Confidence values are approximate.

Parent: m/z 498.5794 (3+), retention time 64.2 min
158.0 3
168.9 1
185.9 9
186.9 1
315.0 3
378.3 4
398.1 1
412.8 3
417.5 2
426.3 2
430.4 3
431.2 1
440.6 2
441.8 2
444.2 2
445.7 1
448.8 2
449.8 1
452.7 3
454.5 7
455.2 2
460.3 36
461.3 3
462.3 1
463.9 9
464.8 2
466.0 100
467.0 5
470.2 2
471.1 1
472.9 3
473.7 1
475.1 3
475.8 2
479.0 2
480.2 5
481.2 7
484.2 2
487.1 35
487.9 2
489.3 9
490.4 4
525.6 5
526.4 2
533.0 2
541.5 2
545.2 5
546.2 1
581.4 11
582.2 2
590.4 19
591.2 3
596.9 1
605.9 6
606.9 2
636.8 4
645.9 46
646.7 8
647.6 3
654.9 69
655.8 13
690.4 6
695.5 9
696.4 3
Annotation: 430.4 y4, 545.2 y5 +D, 378.3 y7++ +PL, 590.4 y10++ +EKS(+79.97), 654.9 y11++ +E, 690.4 y12++ +A, 185.9 b2 +NA, 315.0 b3 +E, 412.8 y8-H3PO4++, 541.5 y10-H3PO4++, 581.4 y10-H2O++, 605.9 y11-H3PO4++, 645.9 y11-H2O++, 466.0 p-H3PO4+++, 431.2 y4 isotope, 546.2 y5 isotope
Candidate peptides:
- NAEEKS(+79.97)PLDAVLK [0.99]
Modifications: phosphorylation on S6
Formula: C61H105N16O25P
Precursor error: -0.7 ppm
Share of listed intensity explained: 56%
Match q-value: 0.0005
From protein: Voltage-dependent N-type calcium channel subunit alpha (Cacna1b, A2AIR7)
Taxon: Mus musculus
Measured neutral mass: 1492.716 Da
Order taken from the database: E4-S6, P7-L8, A10-K13

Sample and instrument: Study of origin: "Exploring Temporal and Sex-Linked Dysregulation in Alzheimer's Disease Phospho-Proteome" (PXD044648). Taxonomy: Mus musculus. Recorded for this sample: material: hippocampus; time: 9 months of age; extract: TiO2-enriched phosphopeptides. The proteins underwent trypsin digestion. How were the spectra acquired? On LTQ Orbitrap Elite, using CID. Fragments were measured at unit resolution, so match them within 0.5 m/z.